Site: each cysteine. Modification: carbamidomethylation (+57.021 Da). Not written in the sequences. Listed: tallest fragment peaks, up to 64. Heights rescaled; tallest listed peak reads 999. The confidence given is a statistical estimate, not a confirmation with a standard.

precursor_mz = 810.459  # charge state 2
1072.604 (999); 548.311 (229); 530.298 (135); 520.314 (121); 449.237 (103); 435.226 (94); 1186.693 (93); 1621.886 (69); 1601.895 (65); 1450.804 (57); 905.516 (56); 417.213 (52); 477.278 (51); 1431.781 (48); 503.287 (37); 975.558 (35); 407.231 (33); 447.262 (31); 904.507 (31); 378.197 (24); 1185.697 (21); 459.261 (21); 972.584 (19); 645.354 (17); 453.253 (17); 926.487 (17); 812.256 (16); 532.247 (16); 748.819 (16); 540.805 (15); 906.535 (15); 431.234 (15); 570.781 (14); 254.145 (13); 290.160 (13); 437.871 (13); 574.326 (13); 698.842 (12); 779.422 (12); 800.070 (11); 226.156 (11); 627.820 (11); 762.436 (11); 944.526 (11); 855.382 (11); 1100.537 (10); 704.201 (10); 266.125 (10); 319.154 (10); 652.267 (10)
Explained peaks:
904.507: y7
975.558: y8 +A
1072.604: y9 +P
1185.697: y10 +L
435.226: b4
548.311: b5 +L
645.354: b6 +P
1431.781: y12-H2O
417.213: b4-H2O
530.298: b5-H2O
407.231: a4
520.314: a5
First choice: VATYLPAPEGLK[+86.0368]FK
Match confidence: 0.35
Precursor neutral mass: 1618.903 Da

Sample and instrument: The analysed material came from Mus musculus. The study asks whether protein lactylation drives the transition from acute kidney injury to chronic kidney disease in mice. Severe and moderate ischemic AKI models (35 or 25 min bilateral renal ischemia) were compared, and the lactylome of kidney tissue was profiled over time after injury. Recorded for this sample: material: kidney. Digest: trypsin. The instrument in this experiment was timsTOF Pro. Note that fragments of known charge are reported as if singly charged.